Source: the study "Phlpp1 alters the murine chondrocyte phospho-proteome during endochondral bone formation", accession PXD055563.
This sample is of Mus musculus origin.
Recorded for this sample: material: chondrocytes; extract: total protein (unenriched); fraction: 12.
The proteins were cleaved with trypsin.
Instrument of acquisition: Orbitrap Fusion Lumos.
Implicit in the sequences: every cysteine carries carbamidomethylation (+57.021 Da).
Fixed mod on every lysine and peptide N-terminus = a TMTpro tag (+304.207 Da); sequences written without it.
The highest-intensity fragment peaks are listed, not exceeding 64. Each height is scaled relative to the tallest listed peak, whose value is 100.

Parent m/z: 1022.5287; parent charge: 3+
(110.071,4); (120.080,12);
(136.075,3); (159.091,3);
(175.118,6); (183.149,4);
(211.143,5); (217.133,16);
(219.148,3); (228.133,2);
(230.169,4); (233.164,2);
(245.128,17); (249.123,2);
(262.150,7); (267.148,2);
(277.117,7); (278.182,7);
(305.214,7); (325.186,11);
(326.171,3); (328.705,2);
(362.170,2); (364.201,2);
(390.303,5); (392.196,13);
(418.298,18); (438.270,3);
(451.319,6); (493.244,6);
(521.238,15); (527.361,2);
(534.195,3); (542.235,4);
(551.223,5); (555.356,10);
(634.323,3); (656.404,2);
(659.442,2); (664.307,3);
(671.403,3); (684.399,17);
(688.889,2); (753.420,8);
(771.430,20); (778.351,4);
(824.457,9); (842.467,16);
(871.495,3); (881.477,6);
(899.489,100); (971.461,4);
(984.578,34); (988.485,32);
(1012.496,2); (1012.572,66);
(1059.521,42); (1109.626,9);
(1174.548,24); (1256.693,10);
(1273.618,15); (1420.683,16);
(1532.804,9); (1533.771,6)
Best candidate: IHESAGLPFFEIFVDAPLNICESR, 99%
Mods: only the fixed ones; Elemental formula: C134[13C]7H214N32[15N]2O40S; Matched intensity: 93%; Measured neutral mass: 3064.564 Da; Order taken from the database: F10-E11, P17-L18, C21-E22
Fragment matches: [(175.118, "y1"), (262.150, "y2"), (551.223, "y4"), (664.307, "y5"), (778.351, "y6"), (988.485, "y8"), (1059.521, "y9"), (1174.548, "y10"), (1273.618, "y11"), (1420.683, "y12"), (1533.771, "y13"), (418.298, "b1"), (555.356, "b2"), (278.182, "b2^2"), (684.399, "b3"), (771.430, "b4"), (842.467, "b5"), (899.489, "b6"), (1012.572, "b7"), (1109.626, "b8"), (1256.693, "b9"), (1532.804, "b11"), (534.195, "y4-17"), (971.461, "y8-17"), (753.420, "b4-18"), (824.457, "b5-18"), (881.477, "b6-18"), (390.303, "a1"), (527.361, "a2"), (656.404, "a3"), (871.495, "a6"), (984.578, "a7"), (183.149, "internal LP-28"), (211.143, "internal LP"), (217.133, "internal PF-28"), (228.133, "internal LN"), (245.128, "internal PF"), (249.123, "internal FE-28"), (277.117, "internal FE"), (325.186, "internal PLN"), (362.170, "internal FVD"), (392.196, "internal PFF"), (438.270, "internal PLNI"), (521.238, "internal PFFE"), (634.323, "internal PFFEI"), (110.071, "Imm-H"), (120.080, "Imm-F"), (305.214, "cleaved tag")]